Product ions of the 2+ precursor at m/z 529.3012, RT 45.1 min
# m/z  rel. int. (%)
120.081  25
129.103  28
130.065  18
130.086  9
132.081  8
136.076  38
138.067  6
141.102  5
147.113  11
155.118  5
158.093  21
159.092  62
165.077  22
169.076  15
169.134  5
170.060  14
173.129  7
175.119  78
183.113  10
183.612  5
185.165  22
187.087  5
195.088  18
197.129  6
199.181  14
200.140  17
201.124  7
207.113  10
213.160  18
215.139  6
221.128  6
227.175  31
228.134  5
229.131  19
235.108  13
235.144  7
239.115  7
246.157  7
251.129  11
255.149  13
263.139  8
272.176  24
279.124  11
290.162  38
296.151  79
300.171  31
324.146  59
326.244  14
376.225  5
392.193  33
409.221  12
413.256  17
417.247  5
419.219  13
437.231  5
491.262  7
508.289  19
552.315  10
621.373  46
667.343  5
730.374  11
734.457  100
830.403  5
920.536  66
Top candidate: HWLLVYAR, very strong, 99%
PTMs: none | Calculated monoisotopic mass: 1056.5869 Da | Mass error: +0.9 ppm | Explained intensity: 70% | Protein: Protein HIRA (HIRA, P54198) | Residues: 937-944 | Precursor neutral mass: 1056.588 Da | Residues whose order the peaks leave open: none
Peak identities:
ion	m/z
imm Y	136.076
y1-NH3	158.093
imm W	159.092
y1	175.119
int(LV-CO)	185.165
int(LL-CO)	199.181
int(YA-CO)	207.113
int(LV)	213.160
int(LL)	227.175
y2-NH3	229.131
int(YA)	235.108
int(VY-CO)	235.144
y2	246.157
int(VY)	263.139
int(WL-CO)	272.176
a2	296.151
int(WL)	300.171
b2	324.146
int(LLV)	326.244
int(LVY)	376.225
y3-NH3	392.193
y3	409.221
int(WLL)	413.256
b3-H2O	419.219
b3	437.231
y4-NH3	491.262
y4	508.289
y5	621.373
y6	734.457
y7	920.536

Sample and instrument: Species sampled: Homo sapiens. Conditions of this sample: strain: HEK293T; material: cells; genotype: overexpression of SFB-tagged ASF1A; treatment: bait: SFB-ASF1A; extract: tandem affinity purification. Proteolysis: trypsin. The fragmentation method was HCD, and the measurements were made on Q Exactive HF.